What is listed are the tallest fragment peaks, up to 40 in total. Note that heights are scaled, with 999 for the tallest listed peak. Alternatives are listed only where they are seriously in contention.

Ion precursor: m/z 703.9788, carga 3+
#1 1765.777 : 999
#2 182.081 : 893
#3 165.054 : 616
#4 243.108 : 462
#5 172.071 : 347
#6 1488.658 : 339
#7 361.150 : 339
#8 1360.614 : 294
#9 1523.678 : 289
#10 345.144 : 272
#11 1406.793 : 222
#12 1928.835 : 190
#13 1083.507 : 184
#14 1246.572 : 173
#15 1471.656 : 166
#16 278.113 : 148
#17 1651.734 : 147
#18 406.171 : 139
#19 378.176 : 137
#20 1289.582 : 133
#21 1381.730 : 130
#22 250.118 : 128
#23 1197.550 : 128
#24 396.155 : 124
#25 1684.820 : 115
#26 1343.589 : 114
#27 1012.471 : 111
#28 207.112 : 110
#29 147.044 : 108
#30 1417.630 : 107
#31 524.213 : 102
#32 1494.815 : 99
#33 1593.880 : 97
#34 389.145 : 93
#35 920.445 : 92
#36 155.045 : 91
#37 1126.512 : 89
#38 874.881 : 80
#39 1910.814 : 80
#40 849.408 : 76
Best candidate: GNAYYAKKDYNEAYNYY, very high, 99%
Molecular formula: C98H128N22O31; Theoretical neutral mass: 2108.9116 Da; Explained intensity: 60%; Taxon: Homo sapiens
Labelled peaks: 155.05 is b(2)-NH3, 172.07 is b(2), 182.08 is y(1), 243.11 is b(3), 250.12 is internal YN-CO, 278.11 is internal YN, 345.14 is y(2), 378.18 is a(4), 389.15 is b(4)-NH3, 406.17 is b(4), 874.88 is b(15)-NH3²⁺, 1417.63 is b(12), 1471.66 is b(13)-NH3, 1488.66 is b(13), 1523.68 is y(12)-H2O, 1651.73 is b(14), 1765.78 is b(15), 1910.81 is b(16)-H2O, 1928.84 is b(16)

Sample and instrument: Organisms in this study: Homo sapiens and Human immunodeficiency virus 1. Recorded for this sample: strain: CD4.221-C*12:02; material: B lymphoblastoid cells; treatment: HIV-1 NL4-3 infection; genotype: virus wild type; time: 3 days post infection; extract: HLA class I peptides (W6/32 immunoprecipitation); fraction: odd fraction pool. There was no protease digestion in this experiment. Instrument for these spectra: Q Exactive HF.